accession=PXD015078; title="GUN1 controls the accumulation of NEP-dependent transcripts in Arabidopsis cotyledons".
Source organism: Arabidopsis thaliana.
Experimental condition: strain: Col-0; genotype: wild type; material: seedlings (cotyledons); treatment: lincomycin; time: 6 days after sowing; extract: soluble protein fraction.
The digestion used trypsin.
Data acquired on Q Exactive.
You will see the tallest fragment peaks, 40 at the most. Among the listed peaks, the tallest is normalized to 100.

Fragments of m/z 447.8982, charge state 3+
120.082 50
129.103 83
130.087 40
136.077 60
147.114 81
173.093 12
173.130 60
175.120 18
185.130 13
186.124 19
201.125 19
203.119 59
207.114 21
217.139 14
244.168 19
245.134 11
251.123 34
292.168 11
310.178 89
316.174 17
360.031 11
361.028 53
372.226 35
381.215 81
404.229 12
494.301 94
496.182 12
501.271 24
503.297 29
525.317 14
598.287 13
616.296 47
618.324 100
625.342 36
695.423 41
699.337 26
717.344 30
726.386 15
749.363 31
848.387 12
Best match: KTAAEDTMLAYK
P(correct): 50%
Close rivals: KTAAEDTMIAYK, probability 50%
Precursor neutral mass: 1340.673 Da
Matched peaks, assuming the first: 129.103 (y1-H2O), 130.087 (y1-NH3), 136.077 (Imm-Y), 147.114 (y1), 173.093 (internal TA), 185.130 (internal LA), 217.139 (internal ML-CO), 245.134 (internal ML), 292.168 (y2-H2O), 310.178 (y2), 372.226 (b4), 381.215 (y3), 494.301 (y4), 501.271 (b5), 598.287 (b11^2), 616.296 (b6), 625.342 (y5), 699.337 (b7-H2O), 717.344 (b7), 726.386 (y6), 848.387 (b8)